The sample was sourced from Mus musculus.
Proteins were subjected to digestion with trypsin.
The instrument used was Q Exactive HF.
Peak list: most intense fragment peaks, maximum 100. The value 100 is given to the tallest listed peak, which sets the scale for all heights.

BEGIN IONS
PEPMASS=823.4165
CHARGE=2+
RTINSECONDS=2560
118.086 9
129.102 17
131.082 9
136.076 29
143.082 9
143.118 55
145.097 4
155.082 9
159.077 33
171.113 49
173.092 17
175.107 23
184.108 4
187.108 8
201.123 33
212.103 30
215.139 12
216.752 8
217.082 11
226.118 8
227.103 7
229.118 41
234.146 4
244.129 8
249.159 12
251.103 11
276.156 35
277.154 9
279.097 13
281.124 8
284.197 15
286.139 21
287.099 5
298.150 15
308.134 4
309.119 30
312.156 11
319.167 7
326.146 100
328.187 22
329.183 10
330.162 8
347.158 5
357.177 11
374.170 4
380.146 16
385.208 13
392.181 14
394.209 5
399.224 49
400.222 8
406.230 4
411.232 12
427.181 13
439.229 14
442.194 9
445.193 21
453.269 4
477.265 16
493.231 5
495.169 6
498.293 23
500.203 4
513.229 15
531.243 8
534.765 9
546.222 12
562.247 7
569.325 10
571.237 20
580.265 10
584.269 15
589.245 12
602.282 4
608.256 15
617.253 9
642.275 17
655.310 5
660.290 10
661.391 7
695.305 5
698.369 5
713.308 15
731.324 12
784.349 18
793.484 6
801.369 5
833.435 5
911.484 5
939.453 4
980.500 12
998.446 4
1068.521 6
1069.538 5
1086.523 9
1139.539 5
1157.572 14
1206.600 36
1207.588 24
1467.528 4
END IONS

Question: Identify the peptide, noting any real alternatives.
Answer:
1. AVLDVAETGTEAAAATGV (secure)

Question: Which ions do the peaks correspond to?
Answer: 118.086 y1, 175.107 y2, 276.156 y3, 171.113 b2, 284.197 b3, 399.224 b4, 498.293 b5, 569.325 b6, 698.369 b7, 1086.523 b11, 1157.572 b12, 329.183 y4-H2O, 400.222 y5-H2O, 1068.521 b11-H2O, 143.118 a2, 226.118 internal-AAT-H2O, 244.129 internal-AAT, 286.139 internal-DVA, 328.187 internal-VLD